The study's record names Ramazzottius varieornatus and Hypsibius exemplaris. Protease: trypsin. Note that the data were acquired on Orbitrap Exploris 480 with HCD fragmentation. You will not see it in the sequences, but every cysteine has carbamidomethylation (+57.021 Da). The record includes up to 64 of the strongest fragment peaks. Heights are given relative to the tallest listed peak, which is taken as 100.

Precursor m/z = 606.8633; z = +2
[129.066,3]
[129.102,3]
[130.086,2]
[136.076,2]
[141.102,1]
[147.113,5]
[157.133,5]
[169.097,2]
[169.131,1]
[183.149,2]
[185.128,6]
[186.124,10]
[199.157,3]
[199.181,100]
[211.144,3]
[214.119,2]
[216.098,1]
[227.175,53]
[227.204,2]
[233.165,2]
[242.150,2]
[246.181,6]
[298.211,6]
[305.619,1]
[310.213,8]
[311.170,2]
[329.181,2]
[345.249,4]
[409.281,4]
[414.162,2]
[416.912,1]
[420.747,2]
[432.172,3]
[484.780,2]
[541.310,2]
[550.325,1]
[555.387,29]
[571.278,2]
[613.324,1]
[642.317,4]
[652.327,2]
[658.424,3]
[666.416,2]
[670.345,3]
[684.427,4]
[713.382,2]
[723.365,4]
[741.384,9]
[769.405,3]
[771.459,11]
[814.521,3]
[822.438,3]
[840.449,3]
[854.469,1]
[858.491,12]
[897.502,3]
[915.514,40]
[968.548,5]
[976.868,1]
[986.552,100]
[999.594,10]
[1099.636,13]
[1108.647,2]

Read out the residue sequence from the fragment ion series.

For the precursor at m/z 606.8633 in charge state 2+, the neutral mass is 1211.712 Da.

y-ion series, C-terminus onward, starting at 19.018 (water plus a proton):
y1 147.113: +128.095 = K
y2 246.181: +99.068 = V
y3 345.249: +99.068 = V
y5 555.387: +210.138 = a gap (could be L/I + P, in either order)
y6 684.427: +129.040 = E
y7 771.459: +87.032 = S
y8 858.491: +87.032 = S
y9 915.514: +57.023 = G
y10 986.552: +71.038 = A
y11 1099.636: +113.084 = L/I
From the last y ion to the whole peptide (MH+): 113.08 = L/I

Beginning at a proton (1.007), read the b ions from the N-terminus:
b2 227.175: +226.168 = tentatively L/I + L/I
b3 298.211: +71.036 = A

These steps get as far as LLAGSSE<210.138>VVK, leaving the gaps open. Read L as L or I.

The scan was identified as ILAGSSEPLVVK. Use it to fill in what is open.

PL accounts for the 210.138 gap (calc. 210.137).
Whole peptide: calculated 1211.713 Da, measured 1211.712.

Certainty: very high, 99%
Peak labels: 147.113 is y1 | 246.181 is y2 | 345.249 is y3 | 555.387 is y5 | 684.427 is y6 | 771.459 is y7 | 858.491 is y8 | 915.514 is y9 | 986.552 is y10 | 1099.636 is y11 | 550.325 is y11++ | 227.175 is b2 | 298.211 is b3 | 129.102 is y1-H2O | 130.086 is y1-NH3 | 666.416 is y6-H2O | 420.747 is y8-H2O++ | 897.502 is y9-H2O | 968.548 is y10-H2O | 541.310 is y11-H2O++ | 199.181 is a2 | 129.066 is internal-AG | 157.133 is internal-LA-CO | 183.149 is internal-PL-CO | 185.128 is internal-LA | 211.144 is internal-PL | 216.098 is internal-AGS | 242.150 is internal-LAG | 310.213 is internal-PLV | 329.181 is internal-LAGS | 409.281 is internal-PLVV